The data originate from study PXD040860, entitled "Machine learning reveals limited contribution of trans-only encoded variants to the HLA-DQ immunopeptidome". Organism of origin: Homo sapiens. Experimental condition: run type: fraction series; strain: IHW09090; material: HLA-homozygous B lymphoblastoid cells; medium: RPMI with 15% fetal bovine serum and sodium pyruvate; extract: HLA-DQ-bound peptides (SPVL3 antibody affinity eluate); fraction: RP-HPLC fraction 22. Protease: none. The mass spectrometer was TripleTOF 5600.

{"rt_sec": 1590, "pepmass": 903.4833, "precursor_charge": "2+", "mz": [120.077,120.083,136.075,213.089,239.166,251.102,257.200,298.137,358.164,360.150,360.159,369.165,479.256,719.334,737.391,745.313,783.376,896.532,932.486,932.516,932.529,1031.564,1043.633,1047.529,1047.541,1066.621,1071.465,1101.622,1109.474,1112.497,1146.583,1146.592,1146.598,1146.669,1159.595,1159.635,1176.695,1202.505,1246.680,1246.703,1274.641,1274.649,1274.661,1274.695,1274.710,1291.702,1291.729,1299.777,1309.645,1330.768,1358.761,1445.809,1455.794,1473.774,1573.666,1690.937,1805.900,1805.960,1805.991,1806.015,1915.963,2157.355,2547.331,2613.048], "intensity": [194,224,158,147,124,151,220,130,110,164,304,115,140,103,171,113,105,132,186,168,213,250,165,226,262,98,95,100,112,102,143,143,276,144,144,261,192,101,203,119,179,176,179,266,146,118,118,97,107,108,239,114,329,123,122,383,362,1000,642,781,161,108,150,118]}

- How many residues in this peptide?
  Number of residues: 16.

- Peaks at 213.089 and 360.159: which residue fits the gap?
  The gap equals 147.070 and corresponds to phenylalanine (F), which has a residue mass of 147.068.

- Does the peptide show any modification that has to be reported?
  No.

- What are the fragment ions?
  1101.622: y10, 1690.937: y15, 213.089: b2 +DP, 360.159: b3 +F, 1047.529: b9, 1146.592: b10 +V, 1274.649: b11 +Q, 1473.774: b13 +KA, 737.391: b13++, 1455.794: b13-H2O, 1805.960: prec, 120.083: immonium F

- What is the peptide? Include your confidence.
  1. DPFFVVRGEVQKAVNT (0.99)